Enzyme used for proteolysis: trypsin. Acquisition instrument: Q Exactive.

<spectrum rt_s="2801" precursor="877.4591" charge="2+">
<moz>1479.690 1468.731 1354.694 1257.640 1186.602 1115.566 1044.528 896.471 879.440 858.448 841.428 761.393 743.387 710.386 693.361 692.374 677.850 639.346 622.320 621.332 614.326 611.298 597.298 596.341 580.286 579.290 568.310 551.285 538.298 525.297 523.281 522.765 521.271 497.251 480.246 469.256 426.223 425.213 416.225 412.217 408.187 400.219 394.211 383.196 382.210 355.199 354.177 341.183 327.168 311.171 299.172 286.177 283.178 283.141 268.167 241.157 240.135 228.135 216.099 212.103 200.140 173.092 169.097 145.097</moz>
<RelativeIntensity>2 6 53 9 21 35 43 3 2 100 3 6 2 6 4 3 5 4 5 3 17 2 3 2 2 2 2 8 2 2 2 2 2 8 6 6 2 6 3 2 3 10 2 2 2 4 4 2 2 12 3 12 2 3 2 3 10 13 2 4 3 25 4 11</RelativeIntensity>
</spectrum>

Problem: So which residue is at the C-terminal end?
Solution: P (proline).

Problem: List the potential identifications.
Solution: {"TALNPAAAWPFPTGSRP": "99%"}

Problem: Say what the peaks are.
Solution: y8 = 858.448 | y13 = 1354.694 | y9 = 1044.528 | y10 = 1115.566 | b2 = 173.092 | y11 = 1186.602 | y6 = 614.326 | int(LN) = 228.135 | int(PAAA) = 311.171 | b3 = 286.177 | a2 = 145.097 | b4 = 400.219 | int(PAA) = 240.135 | y12 = 1257.640 | int(PAAAW) = 497.251 | b6-NH3 = 551.285 | y14 = 1468.731 | b8 = 710.386 | b5-NH3 = 480.246 | y7 = 761.393 | b7-NH3 = 622.320 | y13 2+ = 677.850 | int(NPAA) = 354.177 | b7 = 639.346 | b8-NH3 = 693.361 | int(NP) = 212.103 | int(PA) = 169.097 | int(ALN) = 299.172 | y8-NH3 = 841.428 | y6-NH3 = 597.298 | int(LN-CO) = 200.140 | b8-H2O = 692.374 | int(NPA) = 283.141 | b7-H2O = 621.332 | y4 = 416.225 | b9 = 896.471 | b9-NH3 = 879.440 | y9 2+ = 522.765 | b4-NH3 = 383.196 | y7-H2O = 743.387 | b6 = 568.310 | b4-H2O = 382.210 | b3-H2O = 268.167

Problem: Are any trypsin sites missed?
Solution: No missed sites.

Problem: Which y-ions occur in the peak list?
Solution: y4, y6, y7, y8, y9, y10, y11, y12, y13 and y14.

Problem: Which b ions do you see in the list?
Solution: b2, b3, b4, b6, b7, b8 and b9.